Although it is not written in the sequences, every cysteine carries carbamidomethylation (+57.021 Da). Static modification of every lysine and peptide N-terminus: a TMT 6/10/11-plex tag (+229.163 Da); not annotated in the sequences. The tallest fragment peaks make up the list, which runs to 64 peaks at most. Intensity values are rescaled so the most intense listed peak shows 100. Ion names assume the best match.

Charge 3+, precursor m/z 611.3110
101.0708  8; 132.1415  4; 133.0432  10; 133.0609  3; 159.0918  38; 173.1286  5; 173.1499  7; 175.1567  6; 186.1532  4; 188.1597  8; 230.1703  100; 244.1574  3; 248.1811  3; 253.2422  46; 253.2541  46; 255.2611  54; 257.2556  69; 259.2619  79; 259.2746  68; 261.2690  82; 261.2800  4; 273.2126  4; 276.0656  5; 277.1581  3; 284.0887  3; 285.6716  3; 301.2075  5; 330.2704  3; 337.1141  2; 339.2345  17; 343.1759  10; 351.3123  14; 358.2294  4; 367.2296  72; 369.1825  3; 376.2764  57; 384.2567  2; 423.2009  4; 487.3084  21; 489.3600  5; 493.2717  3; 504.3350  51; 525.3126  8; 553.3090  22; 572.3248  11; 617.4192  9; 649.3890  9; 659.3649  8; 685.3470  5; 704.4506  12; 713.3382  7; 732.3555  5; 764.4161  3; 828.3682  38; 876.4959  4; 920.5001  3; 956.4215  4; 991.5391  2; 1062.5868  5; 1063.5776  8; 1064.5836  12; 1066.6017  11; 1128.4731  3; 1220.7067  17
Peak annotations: y1 (376.28); y2 (504.34); y3 (617.42); y4 (704.45); y6 (876.50); b1 (367.23); b2 (553.31); b2++ (277.16); b3 (713.34); b4 (828.37); b5 (956.42); b7 (1128.47); y2-NH3 (487.31); y2-NH3++ (244.16); a1 (339.23); a2 (525.31); a3 (685.35); imm(Q) (101.07); imm(C(cam)) (133.04); imm(W) (159.09); whole tag (230.17)
Plausible peptides:
* HWCDQGDSLQK - high, 99%
Calculated monoisotopic mass: 1830.9089 Da; Protein match: Mannosyl-oligosaccharide glucosidase (MGAL_10B082027, A0A8B6FVC7); Precursor neutral mass: 1830.911 Da; Order taken from the database: G6-D7
Apparently also in the isolation window: AGVDCIK, 2+, precursor 610.86. Ions: b2 (358.23); y2 (489.36); b4 (572.32); y3 (649.39); b5 (732.36); y4 (764.42)

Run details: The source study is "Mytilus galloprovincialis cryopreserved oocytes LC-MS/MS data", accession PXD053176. Species: Mytilus galloprovincialis. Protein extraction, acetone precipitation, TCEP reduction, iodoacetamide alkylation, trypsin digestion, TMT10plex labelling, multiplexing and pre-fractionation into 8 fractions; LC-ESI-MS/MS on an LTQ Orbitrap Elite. For digestion, trypsin was used. The experiment used LTQ Orbitrap Elite as its mass spectrometer.